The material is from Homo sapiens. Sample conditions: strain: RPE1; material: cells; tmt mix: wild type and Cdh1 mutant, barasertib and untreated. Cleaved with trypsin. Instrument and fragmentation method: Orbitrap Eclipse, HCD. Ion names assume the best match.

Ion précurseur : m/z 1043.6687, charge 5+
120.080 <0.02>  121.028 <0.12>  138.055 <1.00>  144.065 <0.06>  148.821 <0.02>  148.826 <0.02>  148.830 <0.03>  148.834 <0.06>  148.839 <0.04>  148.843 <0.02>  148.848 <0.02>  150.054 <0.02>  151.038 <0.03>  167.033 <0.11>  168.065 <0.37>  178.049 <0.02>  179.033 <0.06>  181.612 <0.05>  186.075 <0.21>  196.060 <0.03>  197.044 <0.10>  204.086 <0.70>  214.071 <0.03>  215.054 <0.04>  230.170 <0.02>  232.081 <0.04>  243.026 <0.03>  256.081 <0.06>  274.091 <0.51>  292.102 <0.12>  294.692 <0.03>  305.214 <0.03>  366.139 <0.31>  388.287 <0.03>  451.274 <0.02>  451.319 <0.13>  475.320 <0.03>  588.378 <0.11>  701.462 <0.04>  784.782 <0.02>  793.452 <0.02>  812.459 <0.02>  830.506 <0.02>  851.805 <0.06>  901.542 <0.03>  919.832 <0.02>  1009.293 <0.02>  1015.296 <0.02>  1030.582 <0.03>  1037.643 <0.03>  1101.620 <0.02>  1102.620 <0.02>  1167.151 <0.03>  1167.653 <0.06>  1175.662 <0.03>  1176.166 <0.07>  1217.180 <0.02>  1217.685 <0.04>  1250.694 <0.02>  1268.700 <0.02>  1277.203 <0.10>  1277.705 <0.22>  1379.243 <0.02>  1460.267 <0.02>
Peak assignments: 451.319 y(1); 588.378 y(2); 294.692 y(2)^2+; 701.462 y(3); 830.506 y(4); 901.542 y(5); 451.274 y(5)^2+; 1030.582 y(6); 1101.620 y(7); 475.320 b(2); 793.452 b(5); 138.055 HexNAc fragment oxonium; 144.065 HexNAc fragment oxonium; 168.065 HexNAc-2H2O oxonium; 186.075 HexNAc-H2O oxonium; 204.086 HexNAc oxonium; 366.139 HexHexNAc oxonium; 851.805 Y1^3+; 1175.662 Y0^2+; 1277.203 Y1^2+; 120.080 imm(F); 305.214 whole tag; 1102.620 y(7) 13C; 1176.166 Y0^2+ 13C; 1277.705 Y1^2+ 13C
Best candidate: (tmtpro)-GLGFNLTELAEAEIHK(tmtpro) carrying about 2864 Da of N-glycan of unsettled composition (0.90)
Measured neutral mass: 5213.307 Da